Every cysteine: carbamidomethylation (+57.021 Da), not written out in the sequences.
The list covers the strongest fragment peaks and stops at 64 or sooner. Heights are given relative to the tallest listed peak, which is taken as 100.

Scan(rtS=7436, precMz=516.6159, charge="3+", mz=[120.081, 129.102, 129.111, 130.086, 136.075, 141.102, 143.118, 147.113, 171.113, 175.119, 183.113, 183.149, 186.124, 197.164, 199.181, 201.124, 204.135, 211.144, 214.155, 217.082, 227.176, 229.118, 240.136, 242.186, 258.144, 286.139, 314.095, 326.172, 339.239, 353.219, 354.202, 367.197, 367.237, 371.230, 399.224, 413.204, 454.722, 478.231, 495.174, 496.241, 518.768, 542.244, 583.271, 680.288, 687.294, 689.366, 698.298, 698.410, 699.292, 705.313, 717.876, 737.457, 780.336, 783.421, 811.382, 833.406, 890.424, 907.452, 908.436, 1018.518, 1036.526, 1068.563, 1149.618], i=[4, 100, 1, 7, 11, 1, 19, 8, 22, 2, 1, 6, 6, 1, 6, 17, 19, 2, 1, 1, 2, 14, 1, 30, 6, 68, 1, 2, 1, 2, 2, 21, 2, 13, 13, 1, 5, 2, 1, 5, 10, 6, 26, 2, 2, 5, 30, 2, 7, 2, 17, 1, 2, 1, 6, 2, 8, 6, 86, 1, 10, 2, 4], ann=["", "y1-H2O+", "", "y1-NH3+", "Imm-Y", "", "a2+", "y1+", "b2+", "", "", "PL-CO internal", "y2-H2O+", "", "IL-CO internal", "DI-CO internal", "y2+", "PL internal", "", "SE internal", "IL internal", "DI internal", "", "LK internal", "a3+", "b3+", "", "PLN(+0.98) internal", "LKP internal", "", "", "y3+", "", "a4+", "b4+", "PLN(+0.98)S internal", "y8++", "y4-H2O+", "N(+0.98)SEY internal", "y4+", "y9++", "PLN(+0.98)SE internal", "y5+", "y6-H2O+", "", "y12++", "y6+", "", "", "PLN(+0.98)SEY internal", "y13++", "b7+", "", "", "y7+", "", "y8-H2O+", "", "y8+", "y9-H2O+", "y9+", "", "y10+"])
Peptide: LGDILKPLN(+0.98)SEYGK
Conf.: 99%
Molecular formula: C70H114N16O23
Monoisotopic mass: 1546.8243 Da
Matched intensity: 93%
Bonds covered: 13 of 13
From protein: Photosystem II reaction center protein H (psbH, K9VFI1)
Order taken from the database: none

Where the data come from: Digestion protease: trypsin. Data were collected with HCD fragmentation on Q Exactive.